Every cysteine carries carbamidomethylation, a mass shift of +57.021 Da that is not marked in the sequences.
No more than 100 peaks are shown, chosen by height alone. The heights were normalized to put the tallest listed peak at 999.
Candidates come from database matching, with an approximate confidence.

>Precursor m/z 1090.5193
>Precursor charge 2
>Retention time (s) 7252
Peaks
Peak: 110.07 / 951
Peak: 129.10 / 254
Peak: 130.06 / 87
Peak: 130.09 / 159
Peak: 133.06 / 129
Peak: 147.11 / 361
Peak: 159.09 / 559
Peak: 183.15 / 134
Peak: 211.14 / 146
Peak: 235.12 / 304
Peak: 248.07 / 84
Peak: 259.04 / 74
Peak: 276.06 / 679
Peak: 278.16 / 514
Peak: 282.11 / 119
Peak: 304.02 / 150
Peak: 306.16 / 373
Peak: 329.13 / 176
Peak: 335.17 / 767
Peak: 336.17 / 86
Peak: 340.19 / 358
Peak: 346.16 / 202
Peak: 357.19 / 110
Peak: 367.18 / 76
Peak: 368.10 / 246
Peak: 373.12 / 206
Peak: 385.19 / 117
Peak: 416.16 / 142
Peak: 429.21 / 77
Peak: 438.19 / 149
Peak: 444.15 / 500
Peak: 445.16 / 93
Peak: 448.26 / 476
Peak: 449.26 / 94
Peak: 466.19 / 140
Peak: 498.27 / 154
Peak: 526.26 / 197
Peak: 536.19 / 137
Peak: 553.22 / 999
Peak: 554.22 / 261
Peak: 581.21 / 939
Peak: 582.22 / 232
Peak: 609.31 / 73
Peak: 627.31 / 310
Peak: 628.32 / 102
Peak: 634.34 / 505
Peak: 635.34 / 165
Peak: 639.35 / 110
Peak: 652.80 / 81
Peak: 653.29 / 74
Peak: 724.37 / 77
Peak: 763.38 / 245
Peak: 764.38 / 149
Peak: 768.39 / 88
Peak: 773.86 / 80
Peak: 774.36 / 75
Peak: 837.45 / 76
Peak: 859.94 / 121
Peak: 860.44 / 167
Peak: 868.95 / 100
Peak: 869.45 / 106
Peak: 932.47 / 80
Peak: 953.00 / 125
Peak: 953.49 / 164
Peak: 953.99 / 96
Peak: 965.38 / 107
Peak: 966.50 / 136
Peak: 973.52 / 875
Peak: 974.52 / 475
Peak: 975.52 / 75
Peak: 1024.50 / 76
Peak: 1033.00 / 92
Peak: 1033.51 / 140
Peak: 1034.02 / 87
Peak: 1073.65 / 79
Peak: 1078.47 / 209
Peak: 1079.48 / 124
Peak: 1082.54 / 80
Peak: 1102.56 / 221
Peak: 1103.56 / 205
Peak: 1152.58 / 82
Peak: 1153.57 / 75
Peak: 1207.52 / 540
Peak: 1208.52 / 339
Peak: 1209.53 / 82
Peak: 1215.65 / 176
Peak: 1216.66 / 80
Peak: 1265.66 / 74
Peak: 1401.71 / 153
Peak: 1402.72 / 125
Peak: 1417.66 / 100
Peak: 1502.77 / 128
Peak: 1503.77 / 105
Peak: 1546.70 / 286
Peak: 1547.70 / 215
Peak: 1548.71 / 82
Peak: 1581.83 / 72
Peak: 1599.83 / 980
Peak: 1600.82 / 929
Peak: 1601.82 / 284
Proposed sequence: DCPAHPTWLEPIEWLGMK - very strong, 99%
Molecular formula: C100H146N24O27S2; Precursor error: +0.4 ppm; Intensity explained: 88%; Backbone bonds with an ion: 16 of 17; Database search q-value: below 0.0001; From protein: Biotin sulfoxide reductase (bisC, A0AAI8MPH3); Species: Helicobacter cinaedi; Observed mass: 2179.024 Da; Residues whose order the peaks leave open: G16-M17
Fragment annotation:
  553.22 a5
  1599.83 y13
  110.07 immonium H
  581.21 b5
  1600.82 y13 13C
  973.52 y8
  335.17 y3
  276.06 b2
  159.09 immonium W
  1207.52 b10
  634.34 y5
  444.15 b4
  448.26 y4
  974.52 y8 13C
  306.16 PAH internal
  147.11 y1
  340.19 LEP internal
  1208.52 b10 13C
  627.31 PTWLE internal
  235.12 HP internal
  1546.70 b13
  1601.82 y13 13C2
  554.22 a5 13C
  129.10 y1-H2O
  763.38 y6
  582.22 b5 13C
  1102.56 y9
  1547.70 b13 13C
  1078.47 b9
  373.12 b3
  1103.56 y9 13C
  526.26 WLEP internal
  1215.65 y10
  329.13 CPA internal
  860.44 y14-H2O^2 13C
  635.34 y5 13C
  953.49 y16^2 13C
  130.09 y1-NH3
  498.27 PTWL internal
  1401.71 y11
  764.38 y6 13C
  211.14 PI internal
  416.16 a4
  466.19 CPAH internal
  1033.51 y17^2 13C
  183.15 PI-CO internal
  1502.77 y12
  953.00 y16^2
  1402.72 y11 13C
  1079.48 b9 13C
  859.94 y14-H2O^2
  385.19 PTW internal
  639.35 PIEWL internal
  357.19 WLG internal
  869.45 y14^2 13C
  1503.77 y12 13C
  628.32 PTWLE internal 13C
  1417.66 b12
  868.95 y14^2
  953.99 y16^2 13C2
  449.26 y4 13C
  445.16 b4 13C
  1033.00 y17^2
  336.17 y3 13C
  248.07 a2
  1548.71 b13 13C2
  1209.53 b10 13C2
  652.80 b11^2
  773.86 b13^2
  1216.66 y10 13C
  724.37 PTWLEP internal
  429.21 WLE internal
  367.18 PTW-H2O internal
  1024.50 y17-NH3^2
  774.36 b13^2 13C
  975.52 y8 13C2
  653.29 b11^2 13C
  1581.83 y13-H2O

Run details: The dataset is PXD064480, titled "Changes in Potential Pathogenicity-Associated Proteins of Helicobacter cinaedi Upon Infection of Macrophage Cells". Source species: Helicobacter cinaedi CCUG 18818 = ATCC BAA-847. Conditions of this sample: strain: ATCC BAA-847. Proteolytic enzyme: trypsin. MS instrument: Q Exactive HF.